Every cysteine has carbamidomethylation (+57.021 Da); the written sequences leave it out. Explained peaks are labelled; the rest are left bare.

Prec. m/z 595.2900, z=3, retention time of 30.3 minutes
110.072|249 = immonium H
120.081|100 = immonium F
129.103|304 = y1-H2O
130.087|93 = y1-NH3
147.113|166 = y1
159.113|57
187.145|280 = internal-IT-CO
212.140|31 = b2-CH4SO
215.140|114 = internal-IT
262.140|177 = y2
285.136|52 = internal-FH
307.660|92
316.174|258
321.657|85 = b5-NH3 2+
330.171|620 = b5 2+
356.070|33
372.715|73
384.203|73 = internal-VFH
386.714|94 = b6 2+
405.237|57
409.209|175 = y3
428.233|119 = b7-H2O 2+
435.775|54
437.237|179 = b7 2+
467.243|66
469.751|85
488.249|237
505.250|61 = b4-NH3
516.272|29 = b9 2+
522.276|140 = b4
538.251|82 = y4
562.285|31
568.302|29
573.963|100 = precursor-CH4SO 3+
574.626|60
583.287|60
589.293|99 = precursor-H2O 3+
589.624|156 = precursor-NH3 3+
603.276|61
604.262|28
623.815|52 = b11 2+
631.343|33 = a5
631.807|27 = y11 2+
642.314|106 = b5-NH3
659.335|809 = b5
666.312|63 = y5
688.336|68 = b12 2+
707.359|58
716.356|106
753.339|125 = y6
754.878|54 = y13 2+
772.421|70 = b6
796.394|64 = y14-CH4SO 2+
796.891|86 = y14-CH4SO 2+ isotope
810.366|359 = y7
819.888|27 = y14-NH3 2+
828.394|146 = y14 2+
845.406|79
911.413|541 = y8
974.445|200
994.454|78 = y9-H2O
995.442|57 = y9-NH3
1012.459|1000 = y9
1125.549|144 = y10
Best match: KM[Oxidation]VFHITTGSQEFDK (90%)
Mods: oxidation on M2; Molecular formula: C79H122N20O25S; Calculated mass: 1782.8611 Da; Bonds covered: 13 of 14; Observed mass: 1782.848 Da; Order not shown by the fragments: V3-F4

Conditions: Biological source: Homo sapiens. Protease for the digest: trypsin. Peptides were fragmented with HCD.